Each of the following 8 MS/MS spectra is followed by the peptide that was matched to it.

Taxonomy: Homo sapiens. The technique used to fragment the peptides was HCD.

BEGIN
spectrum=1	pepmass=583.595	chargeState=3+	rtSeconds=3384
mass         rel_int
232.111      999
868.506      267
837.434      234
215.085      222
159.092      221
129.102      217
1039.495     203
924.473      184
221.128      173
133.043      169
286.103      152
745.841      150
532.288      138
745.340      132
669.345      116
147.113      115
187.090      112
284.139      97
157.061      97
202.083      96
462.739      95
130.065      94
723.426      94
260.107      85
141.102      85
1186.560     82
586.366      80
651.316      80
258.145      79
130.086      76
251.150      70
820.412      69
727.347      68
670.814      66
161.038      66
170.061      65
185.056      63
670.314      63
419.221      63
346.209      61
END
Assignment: C[+57.0215]VN[+0.9840]STFDSPAHWAQK
Conf.: 0.99
Calculated monoisotopic mass: 1747.7624 Da | Protein match: Epidermal growth factor receptor (EGFR, P00533) | Observed mass: 1747.763 Da
Fragment annotation:
147.113	y1
346.209	y3
532.288	y4
669.345	y5
837.434	y7
419.221	y7^2
924.473	y8
462.739	y8^2
1039.495	y9
1186.560	y10
745.340	y13^2
260.107	b2
129.102	y1-H2O
130.086	y1-NH3
258.145	y2-NH3
820.412	y7-NH3
133.043	a1
232.111	a2
159.092	immonium W
745.841	y13^2 13C

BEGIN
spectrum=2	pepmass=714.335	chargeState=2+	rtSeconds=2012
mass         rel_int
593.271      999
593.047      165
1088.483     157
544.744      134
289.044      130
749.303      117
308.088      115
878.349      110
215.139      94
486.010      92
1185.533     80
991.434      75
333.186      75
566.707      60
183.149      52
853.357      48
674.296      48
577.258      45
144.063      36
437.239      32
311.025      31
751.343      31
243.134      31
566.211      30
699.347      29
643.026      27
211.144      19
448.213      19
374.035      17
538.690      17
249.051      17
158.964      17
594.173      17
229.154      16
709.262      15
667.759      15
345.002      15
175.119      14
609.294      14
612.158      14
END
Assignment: EIPPLEGDEDASR
Conf.: 0.99
Calculated monoisotopic mass: 1426.6576 Da | Observed mass: 1426.655 Da
Fragment annotation:
175.119	y1
333.186	y3
448.213	y4
577.258	y5
749.303	y7
878.349	y8
991.434	y9
1088.483	y10
544.744	y10^2
1185.533	y11
593.271	y11^2
243.134	b2
437.239	b4
215.139	a2
183.149	int(IP-CO)
211.144	int(IP)

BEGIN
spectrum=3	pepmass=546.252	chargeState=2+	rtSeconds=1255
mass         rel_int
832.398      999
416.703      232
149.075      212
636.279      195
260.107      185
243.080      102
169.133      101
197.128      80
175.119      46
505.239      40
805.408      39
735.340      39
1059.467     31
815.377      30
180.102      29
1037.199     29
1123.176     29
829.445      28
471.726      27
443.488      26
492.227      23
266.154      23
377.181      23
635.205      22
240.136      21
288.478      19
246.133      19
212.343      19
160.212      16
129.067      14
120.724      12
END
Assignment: MQPVMQSDR
Conf.: 0.99
Calculated monoisotopic mass: 1090.4899 Da | Observed mass: 1090.489 Da
Fragment annotation:
175.119	y1
377.181	y3
505.239	y4
636.279	y5
735.340	y6
832.398	y7
416.703	y7^2
260.107	b2
815.377	y7-NH3
471.726	y8-H2O^2
243.080	b2-NH3
169.133	int(PV-CO)
197.128	int(PV)

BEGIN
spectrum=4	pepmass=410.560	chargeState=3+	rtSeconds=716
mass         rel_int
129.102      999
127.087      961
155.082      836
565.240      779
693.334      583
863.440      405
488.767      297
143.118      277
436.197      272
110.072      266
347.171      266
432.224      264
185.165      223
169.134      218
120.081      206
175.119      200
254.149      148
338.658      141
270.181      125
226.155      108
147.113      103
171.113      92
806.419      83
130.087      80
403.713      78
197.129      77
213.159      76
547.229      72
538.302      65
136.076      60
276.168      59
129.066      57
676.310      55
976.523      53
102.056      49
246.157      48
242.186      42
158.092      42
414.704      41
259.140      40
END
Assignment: GPVLGLKEC[+57.0215]TR
Conf.: 0.99
Calculated monoisotopic mass: 1228.6598 Da | Protein match: Prosaposin (PSAP, P07602) | Observed mass: 1228.658 Da
Fragment annotation:
175.119	y1
276.168	y2
436.197	y3
565.240	y4
693.334	y5
347.171	y5^2
806.419	y6
403.713	y6^2
863.440	y7
432.224	y7^2
976.523	y8
488.767	y8^2
538.302	y9^2
155.082	b2
254.149	b3
158.092	y1-NH3
259.140	y2-NH3
547.229	y4-H2O
676.310	y5-NH3
338.658	y5-NH3^2
127.087	a2
226.155	a3
143.118	int(LG-CO)
169.134	int(PV-CO)
171.113	int(LG)
185.165	int(VL-CO)
197.129	int(PV)
213.159	int(VL)
242.186	int(LK)
270.181	int(VLG)
102.056	immonium E

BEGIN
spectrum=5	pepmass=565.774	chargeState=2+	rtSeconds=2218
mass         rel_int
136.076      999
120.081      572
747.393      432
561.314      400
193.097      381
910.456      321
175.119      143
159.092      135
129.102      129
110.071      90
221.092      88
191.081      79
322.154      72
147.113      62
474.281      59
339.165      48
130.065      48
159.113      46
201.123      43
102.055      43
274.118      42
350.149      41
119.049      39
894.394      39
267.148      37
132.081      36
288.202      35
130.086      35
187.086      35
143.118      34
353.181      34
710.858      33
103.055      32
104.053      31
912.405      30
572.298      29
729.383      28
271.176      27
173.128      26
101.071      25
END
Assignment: GYYWSWIR
Conf.: 0.99
Calculated monoisotopic mass: 1129.5345 Da | Observed mass: 1129.533 Da
Fragment annotation:
175.119	y1
288.202	y2
474.281	y3
561.314	y4
747.393	y5
910.456	y6
221.092	b2
271.176	y2-NH3
729.383	y5-H2O
193.097	a2
274.118	int(WS)
322.154	int(YW-CO)
350.149	int(YW)
136.076	immonium Y
159.092	immonium W

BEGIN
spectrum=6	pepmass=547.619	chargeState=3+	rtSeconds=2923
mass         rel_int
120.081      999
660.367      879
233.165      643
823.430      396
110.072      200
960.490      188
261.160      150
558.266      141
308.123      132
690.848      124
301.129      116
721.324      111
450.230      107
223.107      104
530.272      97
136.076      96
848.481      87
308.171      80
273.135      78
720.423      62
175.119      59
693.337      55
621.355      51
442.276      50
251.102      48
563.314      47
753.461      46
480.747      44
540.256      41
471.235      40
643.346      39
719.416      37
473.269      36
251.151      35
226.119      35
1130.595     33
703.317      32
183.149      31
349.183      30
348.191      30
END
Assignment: FLSYGLHYPITSSR
Conf.: 0.99
Calculated monoisotopic mass: 1639.8358 Da | Protein match: A disintegrin and metalloproteinase with thrombospondin motifs 12 (ADAMTS12, P58397) | Observed mass: 1639.835 Da
Fragment annotation:
175.119	y1
349.183	y3
450.230	y4
563.314	y5
660.367	y6
823.430	y7
960.490	y8
480.747	y8^2
1130.595	y10
690.848	y12^2
261.160	b2
348.191	b3
643.346	y6-NH3
233.165	a2
223.107	int(SY-CO)
251.102	int(SY)
251.151	int(LH)
273.135	int(HY-CO)
301.129	int(HY)
308.123	int(SYG)
308.171	int(GLH)
471.235	int(YGLH)
110.072	immonium H
120.081	immonium F
136.076	immonium Y

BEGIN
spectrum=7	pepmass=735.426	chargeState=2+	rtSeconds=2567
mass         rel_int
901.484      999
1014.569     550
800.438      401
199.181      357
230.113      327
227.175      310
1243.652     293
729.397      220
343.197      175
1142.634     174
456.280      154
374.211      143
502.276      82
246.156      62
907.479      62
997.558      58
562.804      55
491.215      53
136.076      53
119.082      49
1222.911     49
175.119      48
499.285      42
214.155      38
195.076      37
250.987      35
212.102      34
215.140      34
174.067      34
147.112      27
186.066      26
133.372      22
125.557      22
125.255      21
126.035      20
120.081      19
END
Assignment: IITQLTANLQQAR
Conf.: 0.99
Calculated monoisotopic mass: 1468.8362 Da | Protein match: A-kinase anchor protein 9 (AKAP9, Q99996) | Observed mass: 1468.837 Da
Fragment annotation:
175.119	y1
246.156	y2
374.211	y3
502.276	y4
729.397	y6
800.438	y7
901.484	y8
1014.569	y9
1142.634	y10
1243.652	y11
227.175	b2
456.280	b4
997.558	y9-NH3
562.804	y10-H2O^2
199.181	a2
212.102	int(TQ-H2O)
215.140	int(IT)
230.113	int(TQ)
343.197	int(ITQ)

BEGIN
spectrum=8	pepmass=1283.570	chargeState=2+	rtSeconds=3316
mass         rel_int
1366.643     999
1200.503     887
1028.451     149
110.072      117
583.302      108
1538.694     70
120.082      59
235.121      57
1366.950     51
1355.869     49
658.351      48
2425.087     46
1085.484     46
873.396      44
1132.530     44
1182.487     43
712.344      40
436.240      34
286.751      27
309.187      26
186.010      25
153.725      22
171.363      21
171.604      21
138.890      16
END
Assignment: GTSFSYTFHGDPHAMFAEFFGGR
Conf.: 0.90
Calculated monoisotopic mass: 2565.1172 Da | Protein match: DnaJ homolog subfamily B member 1 (DNAJB1, P25685) | Observed mass: 2565.125 Da
Fragment annotation:
583.302	y5
712.344	y6
1132.530	y10
1366.643	y12
1538.694	y14
1028.451	b9
1085.484	b10
1200.503	b11
1182.487	b11-H2O
235.121	int(PH)
110.072	immonium H
120.082	immonium F